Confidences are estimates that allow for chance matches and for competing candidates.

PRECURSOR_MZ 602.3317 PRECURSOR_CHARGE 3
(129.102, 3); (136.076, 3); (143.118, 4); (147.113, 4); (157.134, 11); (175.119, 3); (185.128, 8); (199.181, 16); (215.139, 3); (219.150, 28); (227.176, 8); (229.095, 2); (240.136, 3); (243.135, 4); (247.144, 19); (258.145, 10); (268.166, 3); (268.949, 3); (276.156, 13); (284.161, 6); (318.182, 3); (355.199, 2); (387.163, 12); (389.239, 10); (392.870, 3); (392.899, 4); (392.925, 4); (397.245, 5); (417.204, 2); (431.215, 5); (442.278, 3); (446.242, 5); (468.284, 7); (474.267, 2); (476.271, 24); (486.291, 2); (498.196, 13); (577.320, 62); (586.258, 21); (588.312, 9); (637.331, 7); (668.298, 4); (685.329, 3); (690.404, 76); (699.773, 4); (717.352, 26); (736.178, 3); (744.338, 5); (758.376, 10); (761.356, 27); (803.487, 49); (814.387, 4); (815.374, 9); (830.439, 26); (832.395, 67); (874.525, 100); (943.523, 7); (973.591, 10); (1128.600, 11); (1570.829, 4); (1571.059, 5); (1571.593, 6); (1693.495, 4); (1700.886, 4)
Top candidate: FVAQSGGNAVAIITSLEK (prob. 99%)
Modifications: none | Precursor error: +0.1 ppm | Explained intensity: 71% | Observed mass: 1803.973 Da | Residues whose order the peaks leave open: F1-V2, S5-N8
What each peak is: y1-H2O+ = 129.102; y1+ = 147.113; int. AI-CO = 157.134; int. AI = 185.128; int. II-CO = 199.181; int. IT = 215.139; a2+ = 219.150; int. II = 227.176; int. GGN = 229.095; int. LE = 243.135; b2+ = 247.144; y2-H2O+ = 258.145; y2+ = 276.156; b3+ = 318.182; y3+ = 389.239; int. TSLE = 431.215; b4+ = 446.242; y4+ = 476.271; y5+ = 577.320; y6+ = 690.404; b8-NH3+ = 744.338; b8+ = 761.356; y7+ = 803.487; b9-H2O+ = 814.387; b9-NH3+ = 815.374; b9+ = 832.395; y8+ = 874.525; y9+ = 973.591

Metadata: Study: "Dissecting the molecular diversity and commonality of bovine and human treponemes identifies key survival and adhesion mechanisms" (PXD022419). Sample conditions: organism: Treponema phagedenis; material: cell pellet. Cleaved with trypsin. The spectra were recorded on Q Exactive.